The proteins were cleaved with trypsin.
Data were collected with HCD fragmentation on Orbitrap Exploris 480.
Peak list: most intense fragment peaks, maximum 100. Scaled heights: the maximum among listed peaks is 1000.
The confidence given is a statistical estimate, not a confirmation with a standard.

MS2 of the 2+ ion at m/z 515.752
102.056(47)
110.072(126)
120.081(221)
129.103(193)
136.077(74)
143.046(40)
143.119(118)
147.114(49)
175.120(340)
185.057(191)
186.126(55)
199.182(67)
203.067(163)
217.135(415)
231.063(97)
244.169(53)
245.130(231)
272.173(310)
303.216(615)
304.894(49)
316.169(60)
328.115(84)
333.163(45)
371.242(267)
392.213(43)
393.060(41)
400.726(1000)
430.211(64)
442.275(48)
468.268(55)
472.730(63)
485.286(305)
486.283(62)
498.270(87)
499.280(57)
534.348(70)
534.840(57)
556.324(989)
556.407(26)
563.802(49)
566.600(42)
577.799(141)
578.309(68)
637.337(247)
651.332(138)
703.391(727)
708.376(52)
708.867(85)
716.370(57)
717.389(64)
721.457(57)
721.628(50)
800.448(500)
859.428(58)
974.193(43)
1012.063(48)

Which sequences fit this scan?
DDPFANPVR (prob. 99%)

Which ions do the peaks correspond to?
y1 at 175.120, y3 at 371.242, y4 at 485.286, y5 at 556.324, y6 at 703.391, y7 at 800.448, y7^2+ at 400.726, b2 at 231.063, b3 at 328.115, y7-NH3^2+ at 392.213, a2 at 203.067, int(PF-CO) at 217.135, int(PF) at 245.130, int(PFA) at 316.169, int(PFAN) at 430.211, imm. F at 120.081

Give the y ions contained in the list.
y1, y3, y4, y5, y6 and y7.

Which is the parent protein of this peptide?
RsbT co-antagonist protein RsbRD N-terminal domain-containing protein (C3Y92_18530, A0A4P6HQQ5, Solidesulfovibrio carbinolicus), residues 39 to 47.